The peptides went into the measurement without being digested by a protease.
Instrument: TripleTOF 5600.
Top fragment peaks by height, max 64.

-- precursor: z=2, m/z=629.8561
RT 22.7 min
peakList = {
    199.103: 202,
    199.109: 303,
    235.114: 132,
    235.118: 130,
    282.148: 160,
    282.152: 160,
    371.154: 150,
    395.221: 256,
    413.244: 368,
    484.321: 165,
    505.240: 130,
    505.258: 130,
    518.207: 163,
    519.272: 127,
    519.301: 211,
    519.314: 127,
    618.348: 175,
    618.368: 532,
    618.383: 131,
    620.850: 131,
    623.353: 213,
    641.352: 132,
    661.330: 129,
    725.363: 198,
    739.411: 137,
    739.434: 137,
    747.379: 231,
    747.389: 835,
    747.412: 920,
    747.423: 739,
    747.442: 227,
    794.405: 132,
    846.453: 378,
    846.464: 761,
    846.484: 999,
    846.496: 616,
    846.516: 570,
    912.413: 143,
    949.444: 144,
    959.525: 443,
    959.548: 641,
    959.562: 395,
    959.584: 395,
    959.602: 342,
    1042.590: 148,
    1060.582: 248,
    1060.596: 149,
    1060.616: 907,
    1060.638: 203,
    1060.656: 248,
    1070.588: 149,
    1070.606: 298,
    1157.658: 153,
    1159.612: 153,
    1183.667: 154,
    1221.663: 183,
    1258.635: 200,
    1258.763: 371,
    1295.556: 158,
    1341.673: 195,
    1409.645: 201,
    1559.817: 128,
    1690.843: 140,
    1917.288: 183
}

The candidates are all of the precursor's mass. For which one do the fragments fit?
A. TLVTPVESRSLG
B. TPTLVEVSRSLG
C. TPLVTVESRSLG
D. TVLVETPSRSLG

B, peptide TPTLVEVSRSLG.

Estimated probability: 99%
Matched peaks: 519.301 (y5+), 618.348 (y6+), 747.389 (y7+), 846.464 (y8+), 959.548 (y9+), 1060.596 (y10+), 1157.658 (y11+), 199.109 (b2+), 413.244 (b4+), 641.352 (b6+), 1070.588 (b10+), 1183.667 (b11+), 1042.590 (y10-H2O+), 282.148 (b3-H2O+), 395.221 (b4-H2O+), 623.353 (b6-H2O+), 620.850 (parent-H2O++)